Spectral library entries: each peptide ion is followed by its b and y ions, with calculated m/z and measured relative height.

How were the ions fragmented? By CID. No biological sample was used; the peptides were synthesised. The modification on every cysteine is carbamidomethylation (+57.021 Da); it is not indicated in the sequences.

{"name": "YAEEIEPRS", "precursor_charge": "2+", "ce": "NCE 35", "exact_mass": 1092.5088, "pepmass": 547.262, "ms2": [[235.108, 280, "b2"], [244.627, 20, "y4^2+"], [262.151, 30, "y2"], [301.169, 40, "y5^2+"], [359.204, 960, "y3"], [364.150, 210, "b3"], [365.690, 20, "y6^2+"], [430.211, 160, "y7^2+"], [465.730, 90, "y8^2+"], [488.246, 1000, "y4"], [493.193, 390, "b4"], [494.740, 490, "b8^2+"], [601.330, 590, "y5"], [606.277, 410, "b5"], [730.373, 530, "y6"], [735.320, 360, "b6"], [832.372, 20, "b7"], [859.416, 680, "y7"], [930.453, 80, "y8"], [988.473, 20, "b8"]]}

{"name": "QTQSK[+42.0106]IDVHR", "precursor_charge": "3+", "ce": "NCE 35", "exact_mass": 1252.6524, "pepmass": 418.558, "ms2": [[156.593, 20, "y2^2+"], [175.119, 50, "y1"], [206.127, 160, "y3^2+"], [230.114, 30, "b2"], [263.640, 190, "y4^2+"], [308.158, 20, "b5^2+"], [312.178, 100, "y2"], [320.182, 340, "y5^2+"], [358.172, 10, "b3"], [364.701, 10, "b6^2+"], [405.235, 310, "y6^2+"], [411.246, 80, "y3"], [445.204, 20, "b4"], [448.751, 1000, "y7^2+"], [471.748, 10, "b8^2+"], [512.780, 200, "y8^2+"], [526.273, 240, "y4"], [540.278, 20, "b9^2+"], [563.304, 70, "y9^2+"], [615.310, 40, "b5"], [639.357, 60, "y5"], [843.421, 10, "b7"]]}

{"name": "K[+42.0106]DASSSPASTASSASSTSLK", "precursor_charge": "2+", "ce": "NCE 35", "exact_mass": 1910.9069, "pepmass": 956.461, "ms2": [[286.140, 30, "b2"], [347.229, 30, "y3"], [357.177, 60, "b3"], [444.209, 40, "b4"], [448.277, 40, "y4"], [531.241, 20, "b5"], [535.309, 40, "y5"], [563.783, 40, "y12^2+"], [618.273, 80, "b6"], [622.341, 150, "y6"], [689.310, 20, "b15^2+"], [691.344, 10, "y15^2+"], [693.378, 120, "y7"], [715.326, 40, "b7"], [778.376, 30, "y17^2+"], [780.410, 130, "y8"], [786.363, 80, "b8"], [813.894, 80, "y18^2+"], [867.442, 240, "y9"], [873.395, 50, "b9"], [883.408, 30, "b19^2+"], [938.479, 780, "y10"], [974.443, 20, "b10"], [1039.527, 170, "y11"], [1045.480, 40, "b11"], [1126.559, 240, "y12"], [1132.512, 30, "b12"], [1197.596, 60, "y13"], [1219.544, 20, "b13"], [1290.581, 60, "b14"], [1294.649, 1000, "y14"], [1381.681, 280, "y15"], [1464.645, 20, "b16"], [1468.713, 160, "y16"], [1555.745, 80, "y17"], [1565.693, 20, "b17"], [1626.782, 40, "y18"], [1765.809, 20, "b19"]]}

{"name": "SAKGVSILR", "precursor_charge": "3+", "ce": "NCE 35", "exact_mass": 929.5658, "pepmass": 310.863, "ms2": [[144.089, 30, "b3^2+"], [159.076, 50, "b2"], [175.119, 100, "y1"], [201.147, 260, "y3^2+"], [222.134, 50, "b5^2+"], [244.663, 450, "y4^2+"], [265.650, 210, "b6^2+"], [287.171, 30, "b3"], [288.203, 1000, "y2"], [294.197, 140, "y5^2+"], [322.192, 40, "b7^2+"], [322.708, 20, "y6^2+"], [344.193, 20, "b4"], [378.734, 30, "b8^2+"], [386.756, 160, "y7^2+"], [401.287, 290, "y3"], [422.274, 60, "y8^2+"], [443.261, 280, "b5"], [488.319, 120, "y4"], [530.293, 260, "b6"]]}

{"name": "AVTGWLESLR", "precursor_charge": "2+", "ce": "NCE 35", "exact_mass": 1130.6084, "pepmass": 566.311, "ms2": [[171.113, 40, "b2"], [175.119, 20, "y1"], [272.160, 70, "b3"], [288.203, 40, "y2"], [329.182, 30, "b4"], [375.235, 190, "y3"], [402.224, 50, "y6^2+"], [481.259, 1000, "y8^2+"], [504.278, 340, "y4"], [515.261, 180, "b5"], [530.793, 30, "y9^2+"], [617.362, 470, "y5"], [628.345, 170, "b6"], [757.388, 110, "b7"], [803.441, 200, "y6"], [844.420, 30, "b8"], [860.462, 250, "y7"], [957.504, 30, "b9"], [961.510, 470, "y8"]]}

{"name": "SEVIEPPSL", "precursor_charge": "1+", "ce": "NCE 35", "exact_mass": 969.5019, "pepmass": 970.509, "ms2": [[316.187, 70, "y3"], [413.239, 1000, "y4"], [542.282, 70, "y5"], [558.277, 20, "b5"], [655.366, 40, "y6"], [839.415, 80, "b8"]]}

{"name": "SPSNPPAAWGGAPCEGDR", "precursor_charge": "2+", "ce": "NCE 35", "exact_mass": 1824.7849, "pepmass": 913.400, "ms2": [[347.167, 40, "y3"], [386.167, 100, "b4"], [476.210, 10, "y4"], [483.220, 20, "b5"], [651.310, 30, "b7"], [672.294, 30, "y13^2+"], [720.820, 1000, "y14^2+"], [722.347, 120, "b8"], [733.293, 520, "y6"], [777.841, 150, "y15^2+"], [804.331, 60, "y7"], [821.357, 100, "y16^2+"], [861.352, 130, "y8"], [869.884, 40, "y17^2+"], [918.373, 70, "y9"], [965.448, 20, "b10"], [1022.469, 20, "b11"], [1093.506, 220, "b12"], [1104.453, 380, "y10"], [1175.490, 200, "y11"], [1246.527, 40, "y12"], [1343.580, 200, "y13"], [1440.632, 460, "y14"], [1479.632, 20, "b15"], [1554.675, 10, "y15"], [1641.707, 20, "y16"], [1651.681, 30, "b17"]]}

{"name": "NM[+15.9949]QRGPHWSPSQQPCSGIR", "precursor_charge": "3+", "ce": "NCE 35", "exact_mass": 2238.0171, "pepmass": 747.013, "ms2": [[262.086, 41, "b2"], [288.203, 41, "y2"], [296.647, 41, "y5^2+"], [345.224, 61, "y3"], [350.663, 20, "b6^2+"], [390.144, 41, "b3"], [409.203, 20, "y7^2+"], [419.193, 347, "b7^2+"], [432.257, 41, "y4"], [473.232, 41, "y8^2+"], [512.232, 469, "b8^2+"], [516.748, 102, "y9^2+"], [546.245, 265, "b4"], [555.749, 816, "b9^2+"], [565.275, 469, "y10^2+"], [592.287, 82, "y5"], [603.267, 204, "b5"], [604.275, 184, "b10^2+"], [608.791, 143, "y11^2+"], [647.791, 204, "b11^2+"], [689.340, 1000, "y6"], [700.320, 245, "b6"], [701.830, 367, "y12^2+"], [711.820, 694, "b12^2+"], [770.360, 41, "y13^2+"], [775.849, 408, "b13^2+"], [817.398, 224, "y7"], [818.886, 245, "y14^2+"], [824.376, 41, "b14^2+"], [837.378, 306, "b7"], [847.397, 82, "y15^2+"], [904.391, 41, "b15^2+"], [925.447, 61, "y16^2+"], [945.457, 122, "y8"], [947.907, 61, "b16^2+"], [989.477, 224, "y17^2+"], [1023.458, 122, "b8"], [1032.489, 184, "y9"], [1062.994, 61, "y18^2+"], [1110.490, 184, "b9"], [1129.542, 918, "y10"], [1216.574, 510, "y11"], [1402.653, 82, "y12"]]}

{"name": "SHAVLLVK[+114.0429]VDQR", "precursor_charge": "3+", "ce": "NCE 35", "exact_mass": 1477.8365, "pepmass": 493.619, "ms2": [[175.119, 50, "y1"], [225.098, 150, "b2"], [259.140, 20, "y4^2+"], [296.135, 60, "b3"], [303.178, 1000, "y2"], [311.190, 20, "b6^2+"], [360.724, 30, "b7^2+"], [380.209, 520, "y5^2+"], [395.204, 80, "b4"], [418.204, 380, "y3"], [429.743, 230, "y6^2+"], [481.793, 320, "b8^2+"], [486.285, 40, "y7^2+"], [508.288, 200, "b5"], [517.273, 780, "y4"], [531.327, 410, "b9^2+"], [542.827, 60, "y8^2+"], [588.840, 480, "b10^2+"], [592.362, 50, "y9^2+"], [621.372, 530, "b6"], [627.880, 200, "y10^2+"], [652.870, 50, "b11^2+"], [720.440, 650, "b7"], [759.411, 250, "y5"], [858.479, 50, "y6"]]}

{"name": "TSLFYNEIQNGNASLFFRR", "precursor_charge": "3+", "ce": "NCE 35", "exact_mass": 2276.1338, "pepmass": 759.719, "ms2": [[302.171, 60, "b3"], [413.240, 30, "y6^2+"], [449.239, 60, "b4"], [505.780, 20, "y8^2+"], [534.291, 70, "y9^2+"], [591.312, 30, "y10^2+"], [612.303, 40, "b5"], [655.342, 190, "y11^2+"], [711.884, 190, "y12^2+"], [726.346, 70, "b6"], [738.441, 30, "y5"], [776.405, 150, "y13^2+"], [825.473, 30, "y6"], [833.426, 410, "y14^2+"], [855.388, 20, "b7"], [914.958, 1000, "y15^2+"], [988.492, 950, "y16^2+"], [1045.034, 330, "y17^2+"], [1067.574, 20, "y9"], [1096.531, 10, "b9"]]}

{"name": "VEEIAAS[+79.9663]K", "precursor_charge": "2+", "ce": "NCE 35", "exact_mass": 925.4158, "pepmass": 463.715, "ms2": [[229.118, 160, "b2"], [314.111, 20, "y2"], [358.161, 70, "b3"], [385.148, 30, "y3"], [414.181, 1000, "y7^2+"], [456.185, 50, "y4"], [471.245, 20, "b4"], [542.282, 110, "b5"], [569.269, 50, "y5"], [613.319, 10, "b6"], [698.312, 90, "y6"], [827.355, 10, "y7"]]}